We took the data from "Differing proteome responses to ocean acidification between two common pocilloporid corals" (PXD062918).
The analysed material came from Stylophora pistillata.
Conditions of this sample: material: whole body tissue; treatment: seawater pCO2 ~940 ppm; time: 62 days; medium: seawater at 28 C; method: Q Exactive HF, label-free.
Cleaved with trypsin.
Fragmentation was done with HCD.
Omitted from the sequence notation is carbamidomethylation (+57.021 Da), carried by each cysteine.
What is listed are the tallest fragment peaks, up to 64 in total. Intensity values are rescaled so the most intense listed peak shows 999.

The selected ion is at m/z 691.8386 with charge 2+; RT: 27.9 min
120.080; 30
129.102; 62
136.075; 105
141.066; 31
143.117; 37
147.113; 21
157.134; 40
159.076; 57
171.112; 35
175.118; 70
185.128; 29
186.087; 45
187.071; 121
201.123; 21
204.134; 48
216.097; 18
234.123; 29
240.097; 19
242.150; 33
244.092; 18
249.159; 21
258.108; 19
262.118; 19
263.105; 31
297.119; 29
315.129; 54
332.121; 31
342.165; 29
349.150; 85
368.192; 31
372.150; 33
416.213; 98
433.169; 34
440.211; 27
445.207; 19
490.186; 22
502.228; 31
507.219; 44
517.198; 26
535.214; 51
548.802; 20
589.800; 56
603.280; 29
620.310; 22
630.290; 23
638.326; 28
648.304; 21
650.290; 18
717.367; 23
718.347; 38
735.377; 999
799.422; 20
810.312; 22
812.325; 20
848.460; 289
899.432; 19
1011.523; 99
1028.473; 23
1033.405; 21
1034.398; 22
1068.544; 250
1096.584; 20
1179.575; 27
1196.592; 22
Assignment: GEQGYIPSNYVR [very high, 99%]
PTMs: none | Chemical formula: C61H91N17O20 | Calculated monoisotopic mass: 1381.6626 Da | Precursor error: +0.0 ppm | Bond coverage: 7 of 11 | Precursor neutral mass: 1381.663 Da | Order not shown by the fragments: G1-E2, S8-V11
Fragment assignments: {"136.075": "imm. Y", "159.076": "a2", "175.118": "y1", "186.087": "internal QG", "187.071": "b2", "240.097": "internal EQ-18", "258.108": "internal EQ", "297.119": "b3-18", "315.129": "b3", "349.150": "internal QGY", "368.192": "y6^2", "372.150": "b4", "507.219": "a5", "517.198": "b5-18", "535.214": "b5", "589.800": "y10-18^2", "620.310": "y5-18", "630.290": "b6-18", "638.326": "y5", "717.367": "y6-18", "718.347": "y6-17", "735.377": "y6", "848.460": "y7", "1011.523": "y8", "1068.544": "y9", "1179.575": "y10-17", "1196.592": "y10"}